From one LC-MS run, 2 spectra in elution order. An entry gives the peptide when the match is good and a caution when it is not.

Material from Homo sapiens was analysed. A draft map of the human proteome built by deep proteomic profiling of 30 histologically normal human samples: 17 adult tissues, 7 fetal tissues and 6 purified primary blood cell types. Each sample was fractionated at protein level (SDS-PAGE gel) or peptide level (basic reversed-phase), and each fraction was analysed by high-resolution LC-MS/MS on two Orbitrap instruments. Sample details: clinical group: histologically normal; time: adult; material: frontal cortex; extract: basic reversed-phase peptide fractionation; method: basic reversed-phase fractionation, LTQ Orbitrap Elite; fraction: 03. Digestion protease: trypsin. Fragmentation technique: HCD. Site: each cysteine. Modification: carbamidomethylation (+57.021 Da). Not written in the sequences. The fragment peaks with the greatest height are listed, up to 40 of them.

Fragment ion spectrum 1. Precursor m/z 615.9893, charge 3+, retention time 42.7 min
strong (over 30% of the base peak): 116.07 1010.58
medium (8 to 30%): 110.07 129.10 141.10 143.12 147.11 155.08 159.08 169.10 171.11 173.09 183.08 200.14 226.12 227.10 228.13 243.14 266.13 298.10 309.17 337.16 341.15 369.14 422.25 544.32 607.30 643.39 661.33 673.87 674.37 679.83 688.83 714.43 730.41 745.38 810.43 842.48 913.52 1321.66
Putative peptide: EAN[Deamidated]ALAAGHPAQAVAINAR
Match probability: 0.90
Share of listed intensity explained: 62%
Marked peaks:
m/z 1010.58: y10
m/z 141.10: internal PA-CO
m/z 369.14: b4-H2O
m/z 173.09: a2
m/z 169.10: internal PA
m/z 143.12: internal AV-CO
m/z 730.41: y15^2
m/z 337.16: internal AAGH
m/z 110.07: Imm-H
m/z 171.11: internal AV
m/z 183.08: b2-H2O
m/z 266.13: internal AGH
m/z 298.10: b3-H2O
m/z 674.37: y14^2 iso1
m/z 643.39: y6
m/z 913.52: y9
m/z 842.48: y8
m/z 228.13: internal IN
m/z 673.87: y14^2
m/z 544.32: y5
m/z 200.14: internal IN-CO
m/z 714.43: y7

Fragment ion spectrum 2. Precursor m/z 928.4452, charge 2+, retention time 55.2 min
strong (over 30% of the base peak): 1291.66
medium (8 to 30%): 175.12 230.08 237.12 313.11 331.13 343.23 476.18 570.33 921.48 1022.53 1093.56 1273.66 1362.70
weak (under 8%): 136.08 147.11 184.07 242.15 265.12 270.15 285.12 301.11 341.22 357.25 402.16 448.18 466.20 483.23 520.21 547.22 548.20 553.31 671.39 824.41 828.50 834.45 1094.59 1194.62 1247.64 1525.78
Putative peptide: NN[Deamidated]TYAPTATSYTPNLAR
Match probability: 0.75
Also possible: N[Deamidated]NTYAPTATSYTPNLAR (0.25)
Marked peaks (best match):
m/z 1291.66: y12
m/z 1362.70: y13
m/z 313.11: b3-H2O
m/z 331.13: b3
m/z 230.08: b2
m/z 1022.53: y9
m/z 921.48: y8
m/z 570.33: y5
m/z 1093.56: y10
m/z 237.12: internal TY-CO
m/z 1273.66: y12-H2O
m/z 175.12: y1
m/z 476.18: b4-H2O
m/z 1525.78: y14
m/z 136.08: Imm-Y
m/z 265.12: internal TY
m/z 1194.62: y11
m/z 671.39: y6
m/z 548.20: b5-NH3
m/z 834.45: y7
m/z 553.31: y5-NH3
m/z 270.15: internal APT
m/z 547.22: b5-H2O